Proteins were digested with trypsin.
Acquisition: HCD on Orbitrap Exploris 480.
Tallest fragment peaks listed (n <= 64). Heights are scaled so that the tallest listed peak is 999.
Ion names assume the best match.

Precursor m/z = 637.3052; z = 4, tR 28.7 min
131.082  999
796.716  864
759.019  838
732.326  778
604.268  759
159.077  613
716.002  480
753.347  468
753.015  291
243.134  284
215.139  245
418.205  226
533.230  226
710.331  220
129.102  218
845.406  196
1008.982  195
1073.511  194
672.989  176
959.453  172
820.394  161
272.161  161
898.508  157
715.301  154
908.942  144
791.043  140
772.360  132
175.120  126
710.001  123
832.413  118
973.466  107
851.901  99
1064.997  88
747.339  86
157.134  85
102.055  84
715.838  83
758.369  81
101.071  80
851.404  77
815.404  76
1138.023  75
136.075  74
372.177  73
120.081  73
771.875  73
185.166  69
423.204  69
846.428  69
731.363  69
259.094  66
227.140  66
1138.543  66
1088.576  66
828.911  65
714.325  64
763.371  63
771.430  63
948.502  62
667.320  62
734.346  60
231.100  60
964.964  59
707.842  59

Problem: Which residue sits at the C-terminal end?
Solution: R = arginine.

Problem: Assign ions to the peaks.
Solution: Imm-Q at 101.071, Imm-E at 102.055, a2 at 131.082, b2 at 159.077, y1 at 175.120, internal LE-CO at 215.139, internal EE-CO at 231.100, internal LE at 243.134, internal EE at 259.094, b3 at 272.161, internal LEE at 372.177, y3 at 418.205, y7(2+) at 423.204, y4 at 533.230, y5 at 604.268, y17(3+) at 672.989, b19(3+) at 710.331, y6-H2O at 714.325, y6-NH3 at 715.301, y18(3+) at 716.002, y6 at 732.326, y19(3+) at 759.019, y20(3+) at 796.716, y21(3+) at 820.394, y7 at 845.406, b15(2+) at 851.404, b15(2+) M+1 at 851.901, y15(2+) at 908.942, y8 at 959.453, y16-NH3(2+) at 964.964, y16(2+) at 973.466, y17(2+) at 1008.982, b19(2+) at 1064.997, y18(2+) at 1073.511, y19(2+) at 1138.023

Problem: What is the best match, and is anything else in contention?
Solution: SALEEAENARKEMQNLQADNER
Estimated probability: 0.99
Close rivals: n/a

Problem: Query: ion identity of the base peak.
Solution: It is a2 at m/z 131.082: the first 2 residues (SA), charge 1+, minus CO.

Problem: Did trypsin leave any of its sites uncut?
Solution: 2; cleavage was missed after R10 and K11.